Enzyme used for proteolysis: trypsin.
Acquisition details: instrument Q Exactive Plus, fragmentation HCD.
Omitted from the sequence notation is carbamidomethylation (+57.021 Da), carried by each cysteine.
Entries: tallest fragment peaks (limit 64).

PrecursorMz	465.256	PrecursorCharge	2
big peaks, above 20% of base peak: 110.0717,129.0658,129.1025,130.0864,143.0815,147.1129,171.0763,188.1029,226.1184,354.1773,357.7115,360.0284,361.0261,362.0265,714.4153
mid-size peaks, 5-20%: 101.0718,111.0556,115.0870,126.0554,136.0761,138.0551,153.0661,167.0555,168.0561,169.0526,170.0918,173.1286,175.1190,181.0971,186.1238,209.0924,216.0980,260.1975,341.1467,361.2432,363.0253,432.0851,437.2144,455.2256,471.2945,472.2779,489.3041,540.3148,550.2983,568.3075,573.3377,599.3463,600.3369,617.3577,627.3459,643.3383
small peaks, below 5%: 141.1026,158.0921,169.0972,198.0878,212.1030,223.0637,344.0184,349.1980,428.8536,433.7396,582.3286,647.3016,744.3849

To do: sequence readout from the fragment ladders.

The precursor is at m/z 465.256, its charge is 2+, and its neutral mass is 928.497 Da.

y series, read from the C-terminus, beginning at water plus a proton (19.018):
y1 147.1129: +128.0951 = K
y2 260.1975: +113.0846 = L/I
y3 361.2432: +101.0457 = T
y4 489.3041: +128.0609 = Q
y5 617.3577: +128.0536 = Q
y6 714.4153: +97.0576 = P
What remains between the final y ion and the whole peptide (MH+)? 215.09 = possibly N + T, or Q + S

From these steps alone: [gap 215.09]PQQTLK. Mass does not tell L from I, so L stands for either.

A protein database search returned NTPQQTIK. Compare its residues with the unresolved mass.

NT weighs 215.091, for the gap of 215.09.
Whole peptide: calculated 928.498 Da, measured 928.497.

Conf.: 0.99
Fragment ions: imm(Q) 101.0718, y1-H2O 129.1025, y1-NH3 130.0864, y1 147.1129, a2 188.1029, b2-H2O 198.0878, b2 216.0980, y2 260.1975, y6-NH3^2 349.1980, int(PQQ) 354.1773, y6^2 357.7115, y3 361.2432, int(TPQQ) 455.2256, y4-H2O 471.2945, y4-NH3 472.2779, y4 489.3041, int(PQQTI) 568.3075, y5-H2O 599.3463, y5-NH3 600.3369, y5 617.3577, y6 714.4153